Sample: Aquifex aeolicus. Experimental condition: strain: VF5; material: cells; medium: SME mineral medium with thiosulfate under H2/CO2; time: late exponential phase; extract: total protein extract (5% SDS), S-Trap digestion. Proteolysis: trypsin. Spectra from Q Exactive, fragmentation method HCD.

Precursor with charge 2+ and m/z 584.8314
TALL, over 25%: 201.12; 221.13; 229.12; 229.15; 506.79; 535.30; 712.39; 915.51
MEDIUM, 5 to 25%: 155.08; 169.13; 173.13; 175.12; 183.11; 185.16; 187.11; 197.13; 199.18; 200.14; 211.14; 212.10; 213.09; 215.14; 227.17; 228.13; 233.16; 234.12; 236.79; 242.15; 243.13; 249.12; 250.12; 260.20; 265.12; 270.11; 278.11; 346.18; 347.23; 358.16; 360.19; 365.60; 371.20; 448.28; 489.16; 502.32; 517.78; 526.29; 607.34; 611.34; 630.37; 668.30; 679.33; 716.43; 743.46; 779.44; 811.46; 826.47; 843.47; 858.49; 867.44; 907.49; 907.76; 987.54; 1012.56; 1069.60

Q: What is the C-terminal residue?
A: K, that is, lysine.

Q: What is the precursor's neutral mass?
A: 1167.648 Da, found by subtracting 1.00728 from the m/z and multiplying the difference by 2.

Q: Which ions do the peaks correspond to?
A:
ion	m/z
y(2)	260.20
y(4)	502.32
y(5)	630.37
y(6)	743.46
y(7)	858.49
y(8)	915.51
y(9)	1012.56
y(9)^2+	506.79
y(10)	1069.60
y(10)^2+	535.30
y(10)-H2O^2+	526.29
int(GPG)	212.10
int(PGD)	270.11

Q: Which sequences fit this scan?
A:
1) VGPGDLQEILK, 99%
Likely also present: INYNYEAAVTYTSLK/3 at m/z 583.96, with b(2) 228.13, y(3) 347.23, y(5) 611.34, y(6) 712.39, y(7) 811.46